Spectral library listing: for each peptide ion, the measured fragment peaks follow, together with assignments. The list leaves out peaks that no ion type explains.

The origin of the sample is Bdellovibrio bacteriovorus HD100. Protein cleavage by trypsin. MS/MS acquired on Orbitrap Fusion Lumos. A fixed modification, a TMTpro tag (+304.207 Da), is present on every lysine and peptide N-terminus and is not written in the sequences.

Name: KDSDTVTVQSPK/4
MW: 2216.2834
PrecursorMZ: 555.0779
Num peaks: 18
274.691 403 y2++
305.215 154 whole tag
318.207 75 y3++
373.230 89 y4-H2O++
426.776 222 b2++
451.320 755 y1+
523.320 999 y7-NH3++
527.806 731 b4++
548.374 920 y2+
569.326 373 b5-H2O++
578.330 980 b5++
627.863 542 b6++
635.407 339 y3+
669.383 931 b7-H2O++
678.387 661 b7++
718.917 119 b8-H2O++
746.438 123 y4-NH3+
763.466 89 y4+
Posterior probability: 99%

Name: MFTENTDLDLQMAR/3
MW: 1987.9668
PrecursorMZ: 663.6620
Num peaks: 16
120.080 999 F immonium
246.155 128 y2+
305.213 604 whole tag
357.177 145 DLQ internal
377.195 106 y3+
436.254 561 b1+
505.254 216 y4+
583.321 482 b2+
618.336 684 y5+
733.363 466 y6+
813.413 391 b4+
846.449 397 y7+
927.458 180 b5+
961.476 350 y8+
1062.532 100 y9+
1159.542 143 y10-NH3+
Posterior probability: 99%

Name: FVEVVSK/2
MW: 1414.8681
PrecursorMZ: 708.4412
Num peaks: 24
201.124 21 VE-CO internal
229.118 27 VE internal
305.214 302 whole tag
328.187 37 VEV internal
424.288 310 a1+
451.320 450 y1+
452.283 915 b1+
523.357 109 a2+
538.352 805 y2+
551.352 515 b2+
637.421 659 y3+
652.401 98 a3+
680.394 999 b3+
699.441 65 p-H2O++
736.489 369 y4+
751.467 165 a4+
779.462 928 b4+
847.521 46 y5-H2O+
850.533 75 a5+
865.532 415 y5+
878.530 755 b5+
947.548 30 b6-H2O+
964.600 373 y6+
965.565 248 b6+
Posterior probability: 99%